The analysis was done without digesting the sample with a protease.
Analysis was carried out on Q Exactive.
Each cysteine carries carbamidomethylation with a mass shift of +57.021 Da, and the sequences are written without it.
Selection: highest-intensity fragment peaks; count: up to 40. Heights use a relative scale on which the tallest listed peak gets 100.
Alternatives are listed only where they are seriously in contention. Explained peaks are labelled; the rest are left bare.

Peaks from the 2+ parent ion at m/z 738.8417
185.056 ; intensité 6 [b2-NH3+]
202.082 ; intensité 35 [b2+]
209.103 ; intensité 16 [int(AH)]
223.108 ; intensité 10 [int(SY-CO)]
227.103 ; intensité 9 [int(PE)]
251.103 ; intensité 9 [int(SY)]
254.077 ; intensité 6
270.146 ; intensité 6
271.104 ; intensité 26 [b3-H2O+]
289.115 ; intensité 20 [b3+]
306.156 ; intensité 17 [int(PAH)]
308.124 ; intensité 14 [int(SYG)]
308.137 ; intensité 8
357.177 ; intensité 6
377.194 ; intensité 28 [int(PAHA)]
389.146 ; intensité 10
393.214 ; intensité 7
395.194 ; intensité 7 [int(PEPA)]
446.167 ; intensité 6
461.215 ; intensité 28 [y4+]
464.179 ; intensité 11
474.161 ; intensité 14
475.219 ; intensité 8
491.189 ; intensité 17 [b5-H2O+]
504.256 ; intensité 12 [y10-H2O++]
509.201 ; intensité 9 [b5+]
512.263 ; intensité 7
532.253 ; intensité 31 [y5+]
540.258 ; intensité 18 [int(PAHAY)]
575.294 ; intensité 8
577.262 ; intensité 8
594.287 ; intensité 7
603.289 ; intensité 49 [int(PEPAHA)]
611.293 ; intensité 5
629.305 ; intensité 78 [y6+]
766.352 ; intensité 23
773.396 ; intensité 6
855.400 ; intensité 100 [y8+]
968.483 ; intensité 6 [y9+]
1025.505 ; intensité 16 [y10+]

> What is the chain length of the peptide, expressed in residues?
Number of residues: 14.

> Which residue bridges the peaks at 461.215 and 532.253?
Gap: 71.038 | Match: alanine (A) | Residue mass: 71.037

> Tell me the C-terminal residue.
The residue is alanine (A).

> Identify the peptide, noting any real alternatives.
SNSYGIPEPAHAYA
Chance of being right: 0.99

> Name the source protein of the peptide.
Crk-like protein (Crkl, P47941, Mus musculus), residues 195 to 208.